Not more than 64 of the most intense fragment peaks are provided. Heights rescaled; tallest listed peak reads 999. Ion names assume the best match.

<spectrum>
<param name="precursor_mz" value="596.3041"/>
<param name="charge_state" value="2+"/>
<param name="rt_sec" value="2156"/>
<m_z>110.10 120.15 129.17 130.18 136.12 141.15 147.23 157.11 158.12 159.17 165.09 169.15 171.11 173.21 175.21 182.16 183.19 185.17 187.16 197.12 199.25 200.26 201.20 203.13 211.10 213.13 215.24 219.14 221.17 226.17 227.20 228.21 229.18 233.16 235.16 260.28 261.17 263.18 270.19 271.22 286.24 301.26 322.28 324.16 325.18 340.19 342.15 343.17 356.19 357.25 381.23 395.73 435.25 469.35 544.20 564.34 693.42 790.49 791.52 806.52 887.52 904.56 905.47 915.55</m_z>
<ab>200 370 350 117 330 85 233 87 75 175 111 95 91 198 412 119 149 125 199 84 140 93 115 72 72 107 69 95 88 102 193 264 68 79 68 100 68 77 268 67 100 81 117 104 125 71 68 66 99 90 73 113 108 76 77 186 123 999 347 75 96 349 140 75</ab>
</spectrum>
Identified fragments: 175.21 [y1]; 322.28 [y2]; 435.25 [y3]; 564.34 [y4]; 693.42 [y5]; 790.49 [y6]; 904.56 [y7]; 887.52 [y7-NH3]; 157.11 [b2-H2O]; 270.19 [b3-H2O]; 147.23 [a2]; 260.28 [a3]; 120.15 [imm. F]; 791.52 [y6 isotope]; 905.47 [y7 isotope]
Call: SSINPEELFR
Confidence: 99%
Mods: none
Calculated mass: 1190.5932 Da
Intensity explained: 41%
Bonds covered: 7 of 9
Protein: DnaJ homolog l(2)tid, mitochondrial (LOC411359, A0A7M7KYZ0)
Location: 180-189
Observed mass: 1190.594 Da
Residues whose order the peaks leave open: S1-I3

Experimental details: This sample is of Apis mellifera origin. The sample: material: hemocytes; extract: cell-surface tryptic shaving peptides. Enzymatic digestion was performed using trypsin. Instrument used: Orbitrap Exploris 240. Fragmentation used: HCD. Expect fragment mass errors of up to 0.5 m/z.